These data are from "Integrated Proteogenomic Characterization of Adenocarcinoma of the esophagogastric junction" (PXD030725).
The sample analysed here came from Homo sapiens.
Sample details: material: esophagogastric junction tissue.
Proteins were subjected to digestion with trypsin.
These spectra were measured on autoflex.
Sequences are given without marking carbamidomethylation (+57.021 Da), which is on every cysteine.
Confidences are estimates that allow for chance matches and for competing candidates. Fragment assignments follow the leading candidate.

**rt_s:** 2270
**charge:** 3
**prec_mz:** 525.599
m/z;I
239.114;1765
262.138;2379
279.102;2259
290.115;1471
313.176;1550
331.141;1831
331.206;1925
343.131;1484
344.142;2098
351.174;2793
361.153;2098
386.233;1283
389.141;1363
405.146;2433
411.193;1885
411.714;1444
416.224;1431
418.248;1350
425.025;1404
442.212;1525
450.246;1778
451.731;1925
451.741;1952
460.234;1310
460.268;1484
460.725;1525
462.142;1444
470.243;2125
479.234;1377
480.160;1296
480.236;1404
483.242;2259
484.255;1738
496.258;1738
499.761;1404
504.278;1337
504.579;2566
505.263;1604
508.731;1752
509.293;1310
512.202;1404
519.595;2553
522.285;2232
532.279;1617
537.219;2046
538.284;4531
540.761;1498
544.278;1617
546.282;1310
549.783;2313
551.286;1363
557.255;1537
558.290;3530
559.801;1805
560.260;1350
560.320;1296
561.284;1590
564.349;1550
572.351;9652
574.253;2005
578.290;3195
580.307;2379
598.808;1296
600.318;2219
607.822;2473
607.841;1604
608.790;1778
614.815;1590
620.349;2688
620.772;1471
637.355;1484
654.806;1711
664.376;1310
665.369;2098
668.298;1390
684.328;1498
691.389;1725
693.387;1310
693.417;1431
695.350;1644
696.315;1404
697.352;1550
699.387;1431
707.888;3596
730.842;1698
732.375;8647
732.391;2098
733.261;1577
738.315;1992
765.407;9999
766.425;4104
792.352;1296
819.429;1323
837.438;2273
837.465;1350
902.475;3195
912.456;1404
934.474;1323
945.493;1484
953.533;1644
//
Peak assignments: 262.14 is y2, 538.28 is y4, 637.36 is y5, 765.41 is y7, 902.48 is y8, 451.74 is y8++, 558.29 is y10++, 607.82 is y11++, 664.38 is y12++, 707.89 is y13++, 361.15 is b3, 549.78 is y10-NH3++, 699.39 is y13-NH3++, 442.21 is b4-H2O, 460.73 is b9-H2O++, 519.60 is parent-H2O+++, 351.17 is int. NVH, 450.25 is int. VNVH
Leading candidate: CSLVNVHGAVLYDK (prob. 0.99)
Molecular formula: C69H111N19O21S | Monoisotopic mass: 1573.7923 Da | From protein: Interferon-stimulated gene 20 kDa protein (ISG20, Q96AZ6) | Location: 28-41 | Protein's organism: Homo sapiens | Order not shown by the fragments: N5-V6, G8-A9, L11-Y12, D13-K14